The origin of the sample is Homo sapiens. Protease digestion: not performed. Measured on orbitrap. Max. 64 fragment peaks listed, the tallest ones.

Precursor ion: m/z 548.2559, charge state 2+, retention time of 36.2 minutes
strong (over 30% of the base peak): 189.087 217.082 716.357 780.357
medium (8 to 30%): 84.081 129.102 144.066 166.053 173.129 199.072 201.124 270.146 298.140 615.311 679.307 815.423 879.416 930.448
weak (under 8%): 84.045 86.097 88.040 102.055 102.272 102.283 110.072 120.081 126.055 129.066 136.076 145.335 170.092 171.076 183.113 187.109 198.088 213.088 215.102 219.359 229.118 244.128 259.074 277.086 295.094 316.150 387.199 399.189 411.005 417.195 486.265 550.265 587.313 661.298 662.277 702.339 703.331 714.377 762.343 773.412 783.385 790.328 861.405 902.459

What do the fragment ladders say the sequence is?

The precursor at m/z 548.2559 with charge 2+ has a neutral mass of 1094.497 Da.

Reading the y ions from the C-terminus, with water plus a proton (19.018) as the start:
y1 166.053: +147.035 = M(+15.99)
y2 295.094: +129.041 = E
y4 550.265: +255.171 = a gap, perhaps R + V
y5 679.307: +129.042 = E
y6 780.357: +101.050 = T
y7 879.416: +99.059 = V
The gap from the last y ion to the whole peptide (MH+) is 216.09, which corresponds to a gap, perhaps C + L/I, or D + T, or E + S

b series (read from the N-terminus; start 1.007, a proton):
b2 217.082: +216.075 = a gap, perhaps C + L/I, or D + T, or E + S
b3 316.150: +99.068 = V
b4 417.195: +101.045 = T
b6 702.339: +285.144 = a gap, perhaps E + R, or V + W
b8 930.448: +228.109 = a gap, perhaps D + L/I, or E + V, or M + P
How far from the last b ion to MH+ minus water? 147.05 = M(+15.99)

Joining the ladders at b 702.339 and y 550.265: 156.09 = R
Joining the ladders at b 702.339 and y 295.094: 99.08 = V

Putting the steps together: {216.075}VTERVEM[+15.9949]. This is not a full sequence.

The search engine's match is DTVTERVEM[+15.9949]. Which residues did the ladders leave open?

Gap 216.075 -> DT (216.075)
The whole peptide comes to 1094.491 Da, against 1094.497 measured.

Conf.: near certain, 99%
What each peak is: 84.045 imm(E-H2O), 88.040 a1, 102.055 imm(E), 166.053 y1, 173.129 int(TV-CO), 183.113 int(TV-H2O), 189.087 a2, 199.072 b2-H2O, 201.124 int(TV), 217.082 b2, 229.118 int(VE), 277.086 y2-H2O, 295.094 y2, 298.140 b3-H2O, 316.150 b3, 387.199 int(TER), 399.189 b4-H2O, 417.195 b4, 486.265 y4-CH4SO, 550.265 y4, 615.311 y5-CH4SO, 661.298 y5-H2O, 662.277 y5-NH3, 679.307 y5, 702.339 b6, 716.357 y6-CH4SO, 762.343 y6-H2O, 780.357 y6, 783.385 b7-H2O, 815.423 y7-CH4SO, 861.405 y7-H2O, 879.416 y7, 902.459 a8, 930.448 b8